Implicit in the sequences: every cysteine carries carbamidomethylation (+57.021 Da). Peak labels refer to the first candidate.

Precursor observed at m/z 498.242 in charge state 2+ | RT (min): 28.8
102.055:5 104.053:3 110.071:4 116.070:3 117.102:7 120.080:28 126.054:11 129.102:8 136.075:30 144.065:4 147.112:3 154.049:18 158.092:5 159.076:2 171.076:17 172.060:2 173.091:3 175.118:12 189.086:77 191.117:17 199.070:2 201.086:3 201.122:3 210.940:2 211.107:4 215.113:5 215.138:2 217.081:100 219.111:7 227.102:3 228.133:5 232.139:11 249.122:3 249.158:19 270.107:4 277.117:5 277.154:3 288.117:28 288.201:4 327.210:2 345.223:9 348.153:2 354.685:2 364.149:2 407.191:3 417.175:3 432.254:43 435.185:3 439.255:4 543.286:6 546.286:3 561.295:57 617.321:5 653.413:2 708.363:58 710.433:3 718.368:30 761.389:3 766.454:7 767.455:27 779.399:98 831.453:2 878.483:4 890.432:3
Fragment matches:
- 175.118: y1 +R
- 232.139: y2 +G
- 345.223: y3 +L
- 432.254: y4 +S
- 561.295: y5 +E
- 708.363: y6 +F
- 354.685: y6^2
- 779.399: y7 +A
- 217.081: b2 +SE
- 288.117: b3 +A
- 435.185: b4 +F
- 158.092: y1-NH3
- 215.113: y2-NH3
- 327.210: y3-H2O
- 543.286: y5-H2O
- 761.389: y7-H2O
- 890.432: y8-H2O
- 199.070: b2-H2O
- 270.107: b3-H2O
- 417.175: b4-H2O
- 189.086: a2
- 407.191: a4
- 173.091: int. EA-CO
- 191.117: int. AF-CO
- 201.086: int. EA
- 201.122: int. SL
- 219.111: int. AF
- 249.122: int. FE-CO
- 277.117: int. FE
- 348.153: int. EAF
- 364.149: int. FES
- 102.055: E immonium
- 120.080: F immonium
Call: SEAFESLGR
Confidence in the match: 0.99
Modifications: none
Elemental formula: C42H66N12O16
Monoisotopic mass: 994.4720 Da
Cleavages seen: 7 of 8
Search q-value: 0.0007
Protein match: Heat shock 70 kDa protein 4-like isoform X1 (LOC116299018, A0A6P8I4K5)
Residues: 698-706

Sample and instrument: organism=Actinia fragacea. The proteins had been digested by trypsin. Note that the data were acquired on Q Exactive HF with HCD fragmentation.